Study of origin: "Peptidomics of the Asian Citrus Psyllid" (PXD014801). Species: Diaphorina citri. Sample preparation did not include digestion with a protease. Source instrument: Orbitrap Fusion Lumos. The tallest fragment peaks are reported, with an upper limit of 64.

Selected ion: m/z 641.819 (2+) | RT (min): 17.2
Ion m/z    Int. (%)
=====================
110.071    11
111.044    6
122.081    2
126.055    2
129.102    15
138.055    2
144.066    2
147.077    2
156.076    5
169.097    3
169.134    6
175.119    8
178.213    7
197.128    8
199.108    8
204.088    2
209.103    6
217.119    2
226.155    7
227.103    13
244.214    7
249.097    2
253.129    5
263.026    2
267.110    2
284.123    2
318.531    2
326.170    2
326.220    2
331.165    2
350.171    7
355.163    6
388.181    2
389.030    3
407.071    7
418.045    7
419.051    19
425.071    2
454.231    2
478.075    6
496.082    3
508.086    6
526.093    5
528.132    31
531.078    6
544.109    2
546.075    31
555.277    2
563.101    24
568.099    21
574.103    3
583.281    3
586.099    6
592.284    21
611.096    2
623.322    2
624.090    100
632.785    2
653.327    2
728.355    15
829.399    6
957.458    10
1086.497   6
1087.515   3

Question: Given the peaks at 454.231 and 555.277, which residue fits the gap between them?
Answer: The two peaks differ by 101.046; this matches threonine (T), residue mass 101.048.

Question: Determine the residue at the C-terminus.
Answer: Glycine (G)

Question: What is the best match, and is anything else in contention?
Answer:
  VPEGATPKDGPSAG (confidence 99%)

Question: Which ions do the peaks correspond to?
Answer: 592.284 is y13++, 728.355 is y8, 957.458 is y11, 197.128 is b2, 1086.497 is y12, 169.134 is a2, 829.399 is y9, 583.281 is y13-H2O++, 555.277 is b6, 454.231 is b5, 147.077 is y2, 388.181 is y5, 326.170 is b3, 331.165 is y4

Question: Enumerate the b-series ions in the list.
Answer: b2, b3, b5 and b6.